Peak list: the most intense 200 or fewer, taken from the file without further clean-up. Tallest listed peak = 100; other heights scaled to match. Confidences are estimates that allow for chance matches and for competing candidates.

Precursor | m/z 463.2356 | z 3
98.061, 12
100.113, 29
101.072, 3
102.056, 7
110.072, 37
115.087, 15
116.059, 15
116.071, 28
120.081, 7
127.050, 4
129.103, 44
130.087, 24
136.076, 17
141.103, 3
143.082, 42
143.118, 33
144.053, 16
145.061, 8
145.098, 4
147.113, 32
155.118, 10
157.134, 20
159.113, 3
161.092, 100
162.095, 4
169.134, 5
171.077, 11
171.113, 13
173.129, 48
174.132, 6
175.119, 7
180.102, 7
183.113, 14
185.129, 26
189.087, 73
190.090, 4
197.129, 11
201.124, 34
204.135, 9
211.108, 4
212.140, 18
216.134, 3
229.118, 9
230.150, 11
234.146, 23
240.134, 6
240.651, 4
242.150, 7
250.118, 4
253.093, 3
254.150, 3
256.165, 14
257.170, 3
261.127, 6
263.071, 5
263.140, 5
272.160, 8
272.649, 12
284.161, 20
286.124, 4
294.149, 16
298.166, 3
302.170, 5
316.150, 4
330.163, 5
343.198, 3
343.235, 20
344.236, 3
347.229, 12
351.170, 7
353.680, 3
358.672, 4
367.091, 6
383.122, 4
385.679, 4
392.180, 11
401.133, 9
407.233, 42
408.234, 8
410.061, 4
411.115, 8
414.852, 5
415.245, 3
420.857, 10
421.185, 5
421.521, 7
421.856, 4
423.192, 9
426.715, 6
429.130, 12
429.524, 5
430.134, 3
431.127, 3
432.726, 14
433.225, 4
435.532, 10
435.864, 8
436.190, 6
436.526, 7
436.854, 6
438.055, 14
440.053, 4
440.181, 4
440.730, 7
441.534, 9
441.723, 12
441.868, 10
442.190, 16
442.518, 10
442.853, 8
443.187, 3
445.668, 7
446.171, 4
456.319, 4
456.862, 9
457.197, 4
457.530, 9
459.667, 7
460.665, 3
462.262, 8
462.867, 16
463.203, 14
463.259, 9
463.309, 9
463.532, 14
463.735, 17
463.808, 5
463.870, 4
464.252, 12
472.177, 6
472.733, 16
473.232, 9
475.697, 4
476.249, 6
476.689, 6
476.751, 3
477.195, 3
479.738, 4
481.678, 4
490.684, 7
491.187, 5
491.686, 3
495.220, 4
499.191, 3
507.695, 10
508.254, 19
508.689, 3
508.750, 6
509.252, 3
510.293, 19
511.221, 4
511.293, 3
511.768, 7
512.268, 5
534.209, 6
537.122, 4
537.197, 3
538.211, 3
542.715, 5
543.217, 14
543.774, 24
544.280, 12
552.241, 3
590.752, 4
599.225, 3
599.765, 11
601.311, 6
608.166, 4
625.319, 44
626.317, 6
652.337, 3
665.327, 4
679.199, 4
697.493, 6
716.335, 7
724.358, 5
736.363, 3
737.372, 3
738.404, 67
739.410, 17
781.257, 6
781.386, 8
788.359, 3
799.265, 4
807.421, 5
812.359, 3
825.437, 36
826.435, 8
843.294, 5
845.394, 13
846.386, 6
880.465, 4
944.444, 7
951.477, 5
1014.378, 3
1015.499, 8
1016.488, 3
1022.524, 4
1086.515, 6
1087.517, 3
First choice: TSIAAVEDH(+57.02)IM(+15.99)K [60%]; else TSIAAVED(+57.02)HIM(+15.99)K [10%]
Same sequence; the site is what is uncertain.
Precursor neutral mass: 1386.685 Da
Assignments, assuming the first:
* 147.113 = y1
* 294.149 = y2
* 407.233 = y3
* 601.311 = y4
* 716.335 = y5
* 358.672 = y5 2+
* 845.394 = y6
* 423.192 = y6 2+
* 944.444 = y7
* 472.733 = y7 2+
* 1015.499 = y8
* 508.254 = y8 2+
* 1086.515 = y9
* 543.774 = y9 2+
* 189.087 = b2
* 302.170 = b3
* 129.103 = y1-H2O
* 130.087 = y1-NH3
* 230.150 = y2-CH4SO
* 343.235 = y3-CH4SO
* 781.386 = y6-CH4SO
* 440.730 = y7-CH4SO 2+
* 476.249 = y8-CH4SO 2+
* 1022.524 = y9-CH4SO
* 511.768 = y9-CH4SO 2+
* 171.077 = b2-H2O
* 284.161 = b3-H2O
* 161.092 = a2
* 242.150 = internal AAV
* 254.150 = internal SIA-H2O
* 256.165 = internal IAA
* 272.160 = internal SIA
* 343.198 = internal SIAA
* 552.241 = internal EDH(+57.02)I
* 102.056 = imm E
* 110.072 = imm H
* 162.095 = a2 isotope
* 190.090 = b2 isotope
* 257.170 = internal IAA isotope
* 344.236 = y3-CH4SO isotope
* 408.234 = y3 isotope
* 473.232 = y7 2+ isotope
* 476.751 = y8-CH4SO 2+ isotope
* 512.268 = y9-CH4SO 2+ isotope
* 544.280 = y9 2+ isotope
* 1087.517 = y9 isotope

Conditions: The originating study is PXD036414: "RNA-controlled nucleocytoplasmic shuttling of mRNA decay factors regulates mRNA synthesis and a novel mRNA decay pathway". Species sampled: Saccharomyces cerevisiae. FLAG-tagged Xrn1 interactome affinity purified from yeast, separated by SDS-PAGE, in-gel trypsin digestion, LC-MS/MS on Q Exactive. For digestion, trypsin was used. Spectra from Q Exactive, fragmentation method HCD.